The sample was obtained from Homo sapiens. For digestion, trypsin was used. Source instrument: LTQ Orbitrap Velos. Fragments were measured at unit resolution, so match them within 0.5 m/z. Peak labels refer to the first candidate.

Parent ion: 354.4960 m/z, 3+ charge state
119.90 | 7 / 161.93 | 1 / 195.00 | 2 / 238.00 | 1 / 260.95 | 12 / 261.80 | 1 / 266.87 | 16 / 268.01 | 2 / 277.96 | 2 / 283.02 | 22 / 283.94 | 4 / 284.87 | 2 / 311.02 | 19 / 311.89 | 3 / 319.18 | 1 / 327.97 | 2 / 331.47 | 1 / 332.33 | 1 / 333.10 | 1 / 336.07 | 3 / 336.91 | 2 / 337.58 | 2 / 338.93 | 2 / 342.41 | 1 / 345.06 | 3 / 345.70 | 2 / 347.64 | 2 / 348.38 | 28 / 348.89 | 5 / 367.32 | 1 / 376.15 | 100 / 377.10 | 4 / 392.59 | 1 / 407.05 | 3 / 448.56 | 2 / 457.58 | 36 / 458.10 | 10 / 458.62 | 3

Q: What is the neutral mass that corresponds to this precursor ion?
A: 1060.466 Da, i.e. (m/z − 1.00728) × 3.

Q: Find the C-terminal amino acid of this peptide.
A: Residue: arginine (R).

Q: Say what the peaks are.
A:
m/z 277.96: y2 +CR
m/z 407.05: y3 +E
m/z 376.15: y6^2+ +SEK
m/z 457.58: y7^2+ +Y
m/z 311.02: b2 +FY
m/z 260.95: y2-NH3
m/z 283.02: a2
m/z 348.38: parent-H2O^3+

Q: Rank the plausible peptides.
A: FYSEKECR [almost certain, 99%]

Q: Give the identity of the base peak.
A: The peak at m/z 376.15 is y6^2+: the last 6 residues (SEKECR), charge 2+.

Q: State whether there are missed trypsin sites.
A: No cut occurred after K5, so the count is 1.

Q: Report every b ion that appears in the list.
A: b2.

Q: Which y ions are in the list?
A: y2, y3, y6 and y7.